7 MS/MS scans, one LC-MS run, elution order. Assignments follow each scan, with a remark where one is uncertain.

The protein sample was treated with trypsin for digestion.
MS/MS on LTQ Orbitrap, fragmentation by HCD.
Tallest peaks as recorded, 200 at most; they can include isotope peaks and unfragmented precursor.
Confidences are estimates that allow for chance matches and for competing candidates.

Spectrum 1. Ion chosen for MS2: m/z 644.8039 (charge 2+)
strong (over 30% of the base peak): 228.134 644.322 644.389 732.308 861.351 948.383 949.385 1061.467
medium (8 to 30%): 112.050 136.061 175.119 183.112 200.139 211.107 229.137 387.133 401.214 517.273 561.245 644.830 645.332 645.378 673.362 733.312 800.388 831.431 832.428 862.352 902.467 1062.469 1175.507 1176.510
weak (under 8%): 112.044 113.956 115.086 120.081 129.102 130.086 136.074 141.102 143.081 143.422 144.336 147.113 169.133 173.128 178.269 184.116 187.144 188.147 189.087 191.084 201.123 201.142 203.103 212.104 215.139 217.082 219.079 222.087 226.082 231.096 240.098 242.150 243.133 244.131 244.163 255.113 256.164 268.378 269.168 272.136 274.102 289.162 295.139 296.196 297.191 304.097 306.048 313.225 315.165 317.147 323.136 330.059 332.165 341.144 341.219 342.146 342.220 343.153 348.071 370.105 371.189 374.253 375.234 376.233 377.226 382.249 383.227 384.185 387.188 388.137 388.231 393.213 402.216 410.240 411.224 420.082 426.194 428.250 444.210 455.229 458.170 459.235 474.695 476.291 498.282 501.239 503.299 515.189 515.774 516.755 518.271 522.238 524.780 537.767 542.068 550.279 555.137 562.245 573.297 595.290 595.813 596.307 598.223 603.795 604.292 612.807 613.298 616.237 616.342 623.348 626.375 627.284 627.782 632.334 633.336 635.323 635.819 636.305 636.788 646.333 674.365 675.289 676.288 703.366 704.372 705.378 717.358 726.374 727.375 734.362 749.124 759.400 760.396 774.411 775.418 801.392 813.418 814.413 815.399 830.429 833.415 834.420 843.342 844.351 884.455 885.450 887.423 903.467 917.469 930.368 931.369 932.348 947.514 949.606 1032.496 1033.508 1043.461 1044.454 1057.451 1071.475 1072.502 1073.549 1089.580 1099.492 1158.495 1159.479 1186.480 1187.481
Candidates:
1. INISEGNC(cam)PER - high, 90%
Annotated peaks: y1+ (175.119) | y3+ (401.214) | y4+ (561.245) | y5+ (675.289) | y6+ (732.308) | y7+ (861.351) | y8+ (948.383) | y8++ (474.695) | y9+ (1061.467) | y10+ (1175.507) | b2+ (228.134) | b3+ (341.219) | b4+ (428.250) | y3-NH3+ (384.185) | y7-H2O+ (843.342) | y8-H2O+ (930.368) | y9-H2O+ (1043.461) | b2-NH3+ (211.107) | b4-H2O+ (410.240) | b4-NH3+ (411.224) | b6-H2O+ (596.307) | a2+ (200.139) | a3+ (313.225) | int(IS-CO) (173.128) | int(IS-H2O) (183.112) | int(SE-CO) (189.087) | int(IS) (201.123) | int(SE) (217.082) | int(SEG) (274.102) | int(NIS) (315.165) | int(C(cam)PE) (387.133) | int(ISEG) (387.188) | int(NISE) (444.210) | int(IS-H2O) isotope (184.116) | a2+ isotope (201.142) | b2+ isotope (229.137) | b3+ isotope (342.220) | int(C(cam)PE) isotope (388.137) | y3+ isotope (402.216) | y4+ isotope (562.245) | y5+ isotope (676.288) | y6+ isotope (733.312) | y7+ isotope (862.352) | y8+ isotope (949.385) | y9+ isotope (1062.469) | y10+ isotope (1176.510)

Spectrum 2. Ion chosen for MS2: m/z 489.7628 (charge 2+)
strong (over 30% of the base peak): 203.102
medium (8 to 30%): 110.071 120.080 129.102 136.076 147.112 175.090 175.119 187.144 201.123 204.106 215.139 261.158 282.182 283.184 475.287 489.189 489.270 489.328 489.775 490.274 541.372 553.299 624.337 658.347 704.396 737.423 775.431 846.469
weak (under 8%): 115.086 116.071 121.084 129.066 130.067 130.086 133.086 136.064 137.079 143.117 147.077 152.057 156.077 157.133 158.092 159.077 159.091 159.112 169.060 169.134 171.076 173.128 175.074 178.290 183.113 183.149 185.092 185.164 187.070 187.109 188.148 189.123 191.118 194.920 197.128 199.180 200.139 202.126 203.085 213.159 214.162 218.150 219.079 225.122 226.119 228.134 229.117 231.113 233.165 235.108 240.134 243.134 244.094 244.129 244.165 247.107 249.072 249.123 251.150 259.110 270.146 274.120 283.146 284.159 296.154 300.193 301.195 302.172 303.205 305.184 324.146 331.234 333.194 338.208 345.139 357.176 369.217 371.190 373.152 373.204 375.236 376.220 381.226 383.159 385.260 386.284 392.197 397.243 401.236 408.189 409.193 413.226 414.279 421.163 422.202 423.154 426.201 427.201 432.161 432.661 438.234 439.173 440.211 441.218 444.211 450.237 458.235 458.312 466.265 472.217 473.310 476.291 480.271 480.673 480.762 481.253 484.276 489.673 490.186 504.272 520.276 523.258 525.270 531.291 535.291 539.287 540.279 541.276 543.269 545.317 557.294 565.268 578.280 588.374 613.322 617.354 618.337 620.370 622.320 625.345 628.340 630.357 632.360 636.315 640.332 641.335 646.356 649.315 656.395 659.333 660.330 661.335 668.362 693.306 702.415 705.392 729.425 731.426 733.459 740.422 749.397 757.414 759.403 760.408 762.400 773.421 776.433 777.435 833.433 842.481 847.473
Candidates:
1. MAASLESLR isolated at M+1 - moderate, 80%
Annotated peaks: y1+ (175.119) | y3+ (375.236) | y4+ (504.272) | y6+ (704.396) | y7+ (775.431) | y8+ (846.469) | b2+ (203.085) | b3+ (274.120) | y1-NH3+ (158.092) | y4-NH3++ (244.129) | y7-H2O+ (757.414) | a2+ (175.090) | y7+ isotope (776.433) | y7+ 2nd isotope (777.435) | y8+ isotope (847.473)

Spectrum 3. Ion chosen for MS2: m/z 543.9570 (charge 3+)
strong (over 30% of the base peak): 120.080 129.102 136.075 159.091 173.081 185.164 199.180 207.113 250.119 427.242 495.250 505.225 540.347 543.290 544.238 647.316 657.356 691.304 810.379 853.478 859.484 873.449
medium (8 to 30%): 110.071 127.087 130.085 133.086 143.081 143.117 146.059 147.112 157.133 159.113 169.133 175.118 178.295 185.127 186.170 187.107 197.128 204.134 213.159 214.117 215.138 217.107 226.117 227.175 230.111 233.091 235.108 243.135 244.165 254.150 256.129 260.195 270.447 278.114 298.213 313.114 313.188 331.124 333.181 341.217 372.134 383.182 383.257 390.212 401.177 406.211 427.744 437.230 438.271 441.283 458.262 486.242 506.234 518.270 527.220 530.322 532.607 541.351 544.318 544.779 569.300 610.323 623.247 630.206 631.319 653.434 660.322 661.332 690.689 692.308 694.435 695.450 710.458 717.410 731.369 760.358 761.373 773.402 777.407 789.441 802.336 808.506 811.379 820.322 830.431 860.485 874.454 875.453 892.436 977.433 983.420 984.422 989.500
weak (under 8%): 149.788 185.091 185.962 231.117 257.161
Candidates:
1. KNVVVLGTQWGDEGK - very high, 99%
Annotated peaks: y1+ (147.112) | y2+ (204.134) | y3+ (333.181) | y5+ (505.225) | y6+ (691.304) | y9+ (977.433) | b4+ (441.283) | b5+ (540.347) | b6+ (653.434) | b7+ (710.458) | y1-H2O+ (129.102) | y1-NH3+ (130.085) | y2-NH3+ (187.107) | y7-NH3+ (802.336) | y7-H2O++ (401.177) | b2-NH3+ (226.117) | W immonium (159.091) | b5+ isotope (541.351) | y6+ isotope (692.308)

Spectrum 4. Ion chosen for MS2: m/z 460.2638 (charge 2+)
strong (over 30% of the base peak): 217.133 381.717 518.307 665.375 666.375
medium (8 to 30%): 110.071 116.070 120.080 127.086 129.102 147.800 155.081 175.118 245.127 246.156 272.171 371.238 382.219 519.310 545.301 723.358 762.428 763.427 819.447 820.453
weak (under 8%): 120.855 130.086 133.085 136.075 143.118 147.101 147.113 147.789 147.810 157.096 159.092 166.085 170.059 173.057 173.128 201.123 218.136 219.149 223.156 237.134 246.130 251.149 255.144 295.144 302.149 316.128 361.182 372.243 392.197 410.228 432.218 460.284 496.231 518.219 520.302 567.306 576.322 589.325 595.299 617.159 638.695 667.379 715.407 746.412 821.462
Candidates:
1. VGPFFVPR isolated at M+1 - very high, 99%
Annotated peaks: y1+ (175.118) | y2+ (272.171) | y3+ (371.238) | y4+ (518.307) | y5+ (665.375) | y6+ (762.428) | y6++ (381.717) | y7+ (819.447) | y7++ (410.228) | b2+ (157.096) | y2-NH3+ (255.144) | a2+ (129.102) | int(GP-CO) (127.086) | int(GP) (155.081) | int(PF-CO) (217.133) | int(PF) (245.127) | int(FF) (295.144) | int(GPF) (302.149) | int(PFF) (392.197) | F immonium (120.080) | int(PF-CO) isotope (218.136) | int(PF) isotope (246.130) | y3+ isotope (372.243) | y6++ isotope (382.219) | y4+ isotope (519.310) | y5+ isotope (666.375) | y5+ 2nd isotope (667.379) | y6+ isotope (763.427) | y7+ isotope (820.453) | y7+ 2nd isotope (821.462)

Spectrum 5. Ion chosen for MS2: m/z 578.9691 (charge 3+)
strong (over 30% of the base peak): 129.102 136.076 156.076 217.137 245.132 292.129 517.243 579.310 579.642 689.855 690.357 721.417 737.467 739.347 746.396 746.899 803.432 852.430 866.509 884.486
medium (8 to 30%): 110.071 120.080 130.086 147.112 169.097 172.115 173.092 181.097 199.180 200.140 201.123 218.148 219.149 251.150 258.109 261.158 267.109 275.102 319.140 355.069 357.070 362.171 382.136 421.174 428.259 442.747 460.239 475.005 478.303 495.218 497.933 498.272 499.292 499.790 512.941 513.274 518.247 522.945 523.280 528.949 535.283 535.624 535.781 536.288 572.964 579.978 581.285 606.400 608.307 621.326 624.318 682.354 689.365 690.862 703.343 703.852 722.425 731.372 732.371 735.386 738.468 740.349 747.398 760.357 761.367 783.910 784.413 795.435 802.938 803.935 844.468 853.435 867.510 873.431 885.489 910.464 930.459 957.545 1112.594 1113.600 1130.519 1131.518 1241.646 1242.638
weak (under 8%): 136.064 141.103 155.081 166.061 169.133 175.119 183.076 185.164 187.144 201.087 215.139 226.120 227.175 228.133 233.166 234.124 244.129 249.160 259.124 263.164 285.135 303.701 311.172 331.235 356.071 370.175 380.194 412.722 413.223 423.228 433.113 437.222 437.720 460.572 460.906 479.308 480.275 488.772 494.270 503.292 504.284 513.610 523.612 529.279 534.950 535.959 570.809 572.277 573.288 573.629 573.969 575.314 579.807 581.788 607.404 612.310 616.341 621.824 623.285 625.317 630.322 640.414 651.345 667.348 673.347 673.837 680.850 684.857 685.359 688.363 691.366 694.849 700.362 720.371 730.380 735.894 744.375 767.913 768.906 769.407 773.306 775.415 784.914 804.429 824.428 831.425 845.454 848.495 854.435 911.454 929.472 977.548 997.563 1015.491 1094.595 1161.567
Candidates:
1. EAGVFHHLITLPTYH - very high, 99%
Annotated peaks: y1+ (156.076) | y2+ (319.140) | y4+ (517.243) | y4++ (259.124) | y5+ (630.322) | y6+ (731.372) | y7+ (844.468) | y8+ (957.545) | y9+ (1094.595) | y10++ (616.341) | y11++ (689.855) | y13++ (767.913) | y14++ (803.432) | y14+++ (535.959) | b2+ (201.087) | b3+ (258.109) | y5-H2O+ (612.310) | y11-H2O++ (680.850) | b2-H2O+ (183.076) | b6-H2O+ (623.285) | b7-H2O+ (760.357) | b8-H2O+ (873.431) | b8-H2O++ (437.222) | a2+ (173.092) | parent-H2O+++ (572.964) | parent-NH3+++ (573.288) | int(AGV) (228.133) | int(PTY) (362.171) | H immonium (110.071) | F immonium (120.080) | Y immonium (136.076) | b8-H2O++ isotope (437.720) | y4+ isotope (518.247) | y14+++ isotope (536.288) | y11++ isotope (690.357) | y11++ 2nd isotope (690.862) | y11++ 3rd isotope (691.366) | y6+ isotope (732.371) | b7-H2O+ isotope (761.367) | y14++ isotope (803.935)

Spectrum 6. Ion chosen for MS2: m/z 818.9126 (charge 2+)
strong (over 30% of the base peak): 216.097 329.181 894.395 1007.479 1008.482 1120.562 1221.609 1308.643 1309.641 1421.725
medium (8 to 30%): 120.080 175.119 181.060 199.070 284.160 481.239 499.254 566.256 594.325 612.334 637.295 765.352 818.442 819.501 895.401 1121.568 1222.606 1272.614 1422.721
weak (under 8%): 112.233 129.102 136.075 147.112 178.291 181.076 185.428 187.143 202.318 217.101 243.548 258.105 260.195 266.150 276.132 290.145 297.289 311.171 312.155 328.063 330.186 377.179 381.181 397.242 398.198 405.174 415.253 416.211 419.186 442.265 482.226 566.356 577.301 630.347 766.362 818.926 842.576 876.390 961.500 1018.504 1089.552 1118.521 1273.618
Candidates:
1. SQLSTIIEQAFEN(deam)R - very high, 99%
Annotated peaks: y1+ (175.119) | y2+ (290.145) | y3+ (419.186) | y4+ (566.256) | y5+ (637.295) | y6+ (765.352) | y7+ (894.395) | y8+ (1007.479) | y9+ (1120.562) | y10+ (1221.609) | y11+ (1308.643) | y12+ (1421.725) | b2+ (216.097) | b3+ (329.181) | b4+ (416.211) | b6+ (630.347) | y7-H2O+ (876.390) | b2-NH3+ (199.070) | b3-H2O+ (311.171) | b3-NH3+ (312.155) | b4-H2O+ (398.198) | b5-H2O+ (499.254) | b6-H2O+ (612.334) | int(LSTI) (415.253) | F immonium (120.080) | b2+ isotope (217.101) | b3+ isotope (330.186) | y6+ isotope (766.362) | y7+ isotope (895.401) | y8+ isotope (1008.482) | y9+ isotope (1121.568) | y10+ isotope (1222.606) | y11+ isotope (1309.641) | y12+ isotope (1422.721)

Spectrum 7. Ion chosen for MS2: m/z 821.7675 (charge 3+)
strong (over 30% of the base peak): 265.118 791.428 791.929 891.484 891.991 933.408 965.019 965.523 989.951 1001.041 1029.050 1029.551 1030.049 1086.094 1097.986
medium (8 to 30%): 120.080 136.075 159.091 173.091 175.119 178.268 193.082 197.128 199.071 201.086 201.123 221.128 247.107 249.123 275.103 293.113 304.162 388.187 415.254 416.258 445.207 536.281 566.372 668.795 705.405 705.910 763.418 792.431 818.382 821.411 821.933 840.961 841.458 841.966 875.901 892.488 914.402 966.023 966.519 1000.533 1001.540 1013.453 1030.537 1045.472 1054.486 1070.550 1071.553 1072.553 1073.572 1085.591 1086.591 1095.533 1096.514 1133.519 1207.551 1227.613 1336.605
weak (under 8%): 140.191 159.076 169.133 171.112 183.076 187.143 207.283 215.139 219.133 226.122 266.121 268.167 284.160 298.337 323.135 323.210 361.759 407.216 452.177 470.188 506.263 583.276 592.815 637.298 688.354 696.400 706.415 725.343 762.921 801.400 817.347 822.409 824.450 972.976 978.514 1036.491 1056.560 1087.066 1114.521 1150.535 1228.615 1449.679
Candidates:
1. EYLGAFTVGDQLLWGAAEPLRR isolated at M+1 - high, 90%
Annotated peaks: y1+ (175.119) | y12++ (705.405) | y13++ (762.921) | y14++ (791.428) | y15++ (840.961) | y16++ (891.484) | y17++ (965.019) | y18++ (1000.533) | y19++ (1029.050) | y20++ (1085.591) | b2+ (293.113) | y12-H2O++ (696.400) | b2-H2O+ (275.103) | b3-H2O+ (388.187) | b4-H2O+ (445.207) | a2+ (265.118) | F immonium (120.080) | Y immonium (136.075) | W immonium (159.091) | a2+ isotope (266.121) | y12++ isotope (705.910) | y12++ 2nd isotope (706.415) | y13++ isotope (763.418) | y14++ isotope (791.929) | y14++ 2nd isotope (792.431) | y15++ isotope (841.458) | y15++ 2nd isotope (841.966) | y16++ isotope (891.991) | y16++ 2nd isotope (892.488) | y17++ isotope (965.523) | y17++ 2nd isotope (966.023) | y17++ 3rd isotope (966.519) | y18++ isotope (1001.041) | y18++ 2nd isotope (1001.540) | y19++ isotope (1029.551) | y19++ 2nd isotope (1030.049) | y20++ isotope (1086.094) | y20++ 2nd isotope (1086.591)